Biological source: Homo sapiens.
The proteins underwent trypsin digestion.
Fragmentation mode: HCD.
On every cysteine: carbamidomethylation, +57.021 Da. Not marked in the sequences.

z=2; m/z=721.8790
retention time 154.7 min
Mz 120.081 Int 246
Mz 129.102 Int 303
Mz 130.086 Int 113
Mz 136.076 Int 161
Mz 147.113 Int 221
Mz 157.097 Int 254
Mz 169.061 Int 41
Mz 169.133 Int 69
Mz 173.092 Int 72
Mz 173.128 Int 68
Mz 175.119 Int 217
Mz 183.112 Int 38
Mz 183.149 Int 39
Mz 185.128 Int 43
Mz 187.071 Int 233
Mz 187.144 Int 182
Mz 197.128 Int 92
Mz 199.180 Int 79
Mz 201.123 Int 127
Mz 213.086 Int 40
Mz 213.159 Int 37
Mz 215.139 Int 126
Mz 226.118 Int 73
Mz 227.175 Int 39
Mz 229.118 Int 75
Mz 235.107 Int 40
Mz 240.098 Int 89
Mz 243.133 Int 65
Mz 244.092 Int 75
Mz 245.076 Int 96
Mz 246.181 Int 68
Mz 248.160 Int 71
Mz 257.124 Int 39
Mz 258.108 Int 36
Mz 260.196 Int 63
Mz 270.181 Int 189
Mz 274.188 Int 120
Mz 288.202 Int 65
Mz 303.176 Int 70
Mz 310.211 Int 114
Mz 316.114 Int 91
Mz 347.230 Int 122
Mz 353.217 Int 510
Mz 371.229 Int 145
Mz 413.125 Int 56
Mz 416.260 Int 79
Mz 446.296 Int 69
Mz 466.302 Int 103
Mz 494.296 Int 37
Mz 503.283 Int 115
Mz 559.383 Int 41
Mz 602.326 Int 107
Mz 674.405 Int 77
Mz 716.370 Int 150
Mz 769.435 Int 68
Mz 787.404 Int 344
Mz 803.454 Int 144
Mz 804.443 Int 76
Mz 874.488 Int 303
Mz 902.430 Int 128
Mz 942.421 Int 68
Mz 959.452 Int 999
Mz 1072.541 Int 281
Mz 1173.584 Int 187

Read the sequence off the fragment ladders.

Neutral mass 1441.743 Da (precursor m/z 721.8790, 2+).

Stepping through the y ions from the C-terminus, beginning from water plus a proton (19.018):
y1 175.119: +156.101 = R
y2 303.176: +128.057 = Q
y3 416.260: +113.084 = L/I
y? 602.326: +186.066 = a gap consistent with W, or A + D, or E + G
y? 716.370: +114.044 = N
y? 787.404: +71.034 = A
y? 902.430: +115.026 = D
y? 959.452: +57.022 = G
y? 1072.541: +113.089 = L/I
y? 1173.584: +101.043 = T
Delta mass, final y ion to intact peptide (MH+): 269.17 = a gap consistent with L/I + R

b fragments, read from the N-terminus, starting with one proton (1.007):
b? 157.097: +156.090 = a gap consistent with R, or G + V
b? 270.181: +113.084 = L/I
b? 371.229: +101.048 = T

These singly charged ions give only part of the sequence: [gap 156.090]LTLGDAN[gap 186.066]LQR. Each L may be isoleucine.

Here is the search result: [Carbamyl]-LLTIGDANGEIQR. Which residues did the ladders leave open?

Gap 156.090 -> [Carbamyl]-L (156.090)
Gap 186.066 -> GE (186.064)
Its calculated mass is 1441.753 Da, and the precursor gives 1441.743.

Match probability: 0.99
Ion assignments:
y1 175.119
y2 303.176
y3 416.260
y5 602.326
y6 716.370
y7 787.404
y8 902.430
y9 959.452
y10 1072.541
y11 1173.584
b1 157.097
b2 270.181
b3 371.229
y9-NH3 942.421
b3-H2O 353.217
b4-H2O 466.302
a1 129.102
DA internal 187.071
LT-CO internal 187.144
LT-H2O internal 197.128
LT internal 215.139
EI internal 243.133
GDA internal 244.092